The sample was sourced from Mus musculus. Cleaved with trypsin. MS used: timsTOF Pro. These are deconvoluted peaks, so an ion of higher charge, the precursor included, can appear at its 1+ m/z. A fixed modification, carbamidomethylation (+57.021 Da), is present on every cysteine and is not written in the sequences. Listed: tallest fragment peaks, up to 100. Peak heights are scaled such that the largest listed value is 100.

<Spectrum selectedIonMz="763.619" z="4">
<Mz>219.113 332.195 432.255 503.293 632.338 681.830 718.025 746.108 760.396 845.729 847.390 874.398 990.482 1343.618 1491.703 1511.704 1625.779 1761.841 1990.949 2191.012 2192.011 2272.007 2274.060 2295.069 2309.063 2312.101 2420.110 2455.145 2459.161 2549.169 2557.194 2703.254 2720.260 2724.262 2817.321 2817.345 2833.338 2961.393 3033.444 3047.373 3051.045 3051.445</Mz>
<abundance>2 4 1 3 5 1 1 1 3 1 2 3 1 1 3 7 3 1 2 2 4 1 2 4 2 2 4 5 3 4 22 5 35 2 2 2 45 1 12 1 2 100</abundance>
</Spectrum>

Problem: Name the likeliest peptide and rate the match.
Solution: AFLYTFCHHLHLPAHSEETQEAVASR (prob. 0.99)

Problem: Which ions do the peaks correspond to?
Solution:
219.113 b2
332.195 b3
432.255 y4
503.293 y5
632.338 y6
760.396 y7
990.482 y9
1343.618 y12
1511.704 y14
1761.841 y16
2191.012 b18
2274.060 b19-18
2309.063 y20
2420.110 b20
2549.169 b21
2557.194 y22
2703.254 y23-17
2720.260 y23
2833.338 y24
3051.445 prec